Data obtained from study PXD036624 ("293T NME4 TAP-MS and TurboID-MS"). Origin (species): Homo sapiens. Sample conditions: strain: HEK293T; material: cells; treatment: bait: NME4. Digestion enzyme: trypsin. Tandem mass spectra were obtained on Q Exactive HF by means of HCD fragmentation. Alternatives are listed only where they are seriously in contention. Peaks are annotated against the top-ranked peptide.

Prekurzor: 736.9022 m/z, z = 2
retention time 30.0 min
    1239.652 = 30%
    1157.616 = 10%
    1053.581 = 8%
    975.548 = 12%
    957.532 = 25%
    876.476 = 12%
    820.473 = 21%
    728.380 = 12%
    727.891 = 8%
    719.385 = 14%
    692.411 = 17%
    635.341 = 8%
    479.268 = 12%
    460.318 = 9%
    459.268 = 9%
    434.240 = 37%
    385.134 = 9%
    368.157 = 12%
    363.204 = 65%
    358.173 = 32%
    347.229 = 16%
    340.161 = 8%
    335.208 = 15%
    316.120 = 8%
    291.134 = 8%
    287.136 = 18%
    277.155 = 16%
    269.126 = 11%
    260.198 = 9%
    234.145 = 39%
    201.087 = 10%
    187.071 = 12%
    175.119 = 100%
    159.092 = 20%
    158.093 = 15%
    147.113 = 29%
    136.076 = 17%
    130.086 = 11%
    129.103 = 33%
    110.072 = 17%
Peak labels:
234.145,y2
129.103,y1-H2O
1239.652,b11
147.113,y1
159.092,immonium W
728.380,prec-NH3^2+
130.086,y1-NH3
1053.581,b9
635.341,y12-NH3^2+
727.891,prec-H2O^2+
Suggested sequence: WNVSRPSLLADSK (very likely, 90%)
Elemental formula: C65H105N19O20; Error: +7.8 ppm; Share of listed intensity explained: 25%; Cleavages seen: 3 of 12; Organism: Homo sapiens